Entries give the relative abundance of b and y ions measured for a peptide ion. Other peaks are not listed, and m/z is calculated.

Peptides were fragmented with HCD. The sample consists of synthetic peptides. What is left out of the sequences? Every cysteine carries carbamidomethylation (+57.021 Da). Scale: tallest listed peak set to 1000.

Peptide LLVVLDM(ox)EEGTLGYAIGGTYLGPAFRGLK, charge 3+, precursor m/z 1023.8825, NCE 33
147.113 <45> [y1] 227.175 <1000> [b2] 260.197 <12> [y2] 317.218 <30> [y3] 326.244 <728> [b3]
423.253 <29> [y8^2] 425.312 <200> [b4] 473.319 <57> [y4] 538.396 <31> [b5] 561.327 <11> [y10^2]
620.388 <34> [y5] 640.362 <16> [y12^2] 668.872 <76> [y13^2] 725.414 <36> [y14^2] 760.933 <35> [y15^2]
788.478 <124> [y7] 842.464 <29> [y16^2] 845.499 <316> [y8] 870.975 <63> [y17^2] 927.517 <47> [y18^2]
958.583 <104> [y9] 1006.552 <73> [y20^2] 1071.073 <42> [y21^2] 1121.647 <68> [y10] 1135.594 <35> [y22^2]
1209.112 <48> [y23^2] 1222.694 <28> [y11] 1266.626 <71> [y24^2] 1279.716 <65> [y12] 1323.168 <35> [y25^2]
1336.737 <298> [y13] 1449.821 <104> [y14] 1520.858 <88> [y15] 1683.922 <27> [y16] 1740.943 <72> [y17]

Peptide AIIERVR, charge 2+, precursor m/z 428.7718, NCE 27
175.119 <1000> [y1] 185.128 <875> [b2] 274.187 <171> [y2] 280.169 <54> [y4^2] 292.182 <9> [b5^2]
298.213 <120> [b3] 336.711 <635> [y5^2] 393.253 <396> [y6^2] 427.255 <49> [b4] 430.288 <181> [y3]
559.331 <213> [y4] 583.356 <296> [b5] 672.415 <446> [y5] 682.425 <271> [b6] 785.499 <14> [y6]

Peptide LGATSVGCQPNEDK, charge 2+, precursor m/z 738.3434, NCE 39
147.113 <347> [y1] 171.113 <547> [b2] 242.150 <217> [b3] 262.140 <139> [y2] 343.198 <48> [b4]
391.182 <73> [y3] 505.225 <115> [y4] 602.278 <1000> [y5] 890.367 <99> [y7] 947.389 <345> [y8]
1046.457 <140> [y9] 1133.489 <88> [y10]

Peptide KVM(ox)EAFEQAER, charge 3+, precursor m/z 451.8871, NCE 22
175.119 <118> [y1] 188.103 <19> [y3^2] 228.171 <6> [b2] 252.132 <127> [y4^2] 252.628 <46> [b4^2]
288.147 <187> [b5^2] 304.162 <213> [y2] 316.654 <96> [y5^2] 361.681 <75> [b6^2] 375.199 <811> [y3]
375.206 <811> [b3] 390.188 <114> [y6^2] 425.706 <35> [y7^2] 426.202 <204> [b7^2] 490.228 <58> [y8^2]
490.231 <58> [b8^2] 503.257 <951> [y4] 504.249 <358> [b4] 525.750 <31> [b9^2] 563.745 <5> [y9^2]
575.286 <1000> [b5] 632.300 <458> [y5] 722.354 <743> [b6] 779.368 <109> [y6] 851.397 <236> [b7]
979.448 <31> [y8] 979.455 <31> [b8]

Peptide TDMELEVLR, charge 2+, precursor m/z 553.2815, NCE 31
175.119 <149> [y1] 217.082 <587> [b2] 288.203 <97> [y2] 348.122 <121> [b3] 387.271 <209> [y3]
445.244 <43> [y7^2] 477.165 <87> [b4] 516.314 <496> [y4] 590.249 <14> [b5] 629.398 <1000> [y5]
719.292 <4> [b6] 758.441 <868> [y6] 889.481 <871> [y7] 1004.508 <200> [y8]

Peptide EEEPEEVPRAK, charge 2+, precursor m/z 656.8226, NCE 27
147.113 <14> [y1] 218.150 <15> [y2] 259.092 <231> [b2] 374.251 <13> [y3] 388.135 <168> [b3]
414.732 <10> [y7^2] 463.259 <1000> [y8^2] 471.304 <441> [y4] 485.188 <18> [b4] 527.780 <182> [y9^2]
570.372 <200> [y5] 592.301 <46> [y10^2] 614.230 <13> [b5] 699.415 <149> [y6] 743.273 <53> [b6]
828.457 <77> [y7] 842.341 <62> [b7] 925.510 <845> [y8] 1054.553 <90> [y9] 1095.495 <6> [b9]
1166.532 <13> [b10]

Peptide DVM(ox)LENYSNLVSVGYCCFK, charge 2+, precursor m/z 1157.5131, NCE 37
215.103 <323> [b2] 294.181 <202> [y2] 362.138 <1000> [b3] 454.212 <453> [y3] 475.222 <85> [b4]
604.265 <115> [b5] 614.242 <520> [y4] 777.306 <127> [y5] 834.327 <798> [y6] 933.396 <223> [y7]
1020.428 <548> [y8]

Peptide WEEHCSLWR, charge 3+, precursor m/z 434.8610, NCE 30
175.119 <548> [y1] 291.619 <16> [b4^2] 361.198 <454> [y2] 429.706 <839> [y6^2] 474.282 <311> [y3]
494.227 <76> [y7^2] 558.748 <347> [y8^2] 561.314 <752> [y4] 721.345 <1000> [y5] 858.404 <169> [y6]
987.447 <14> [y7]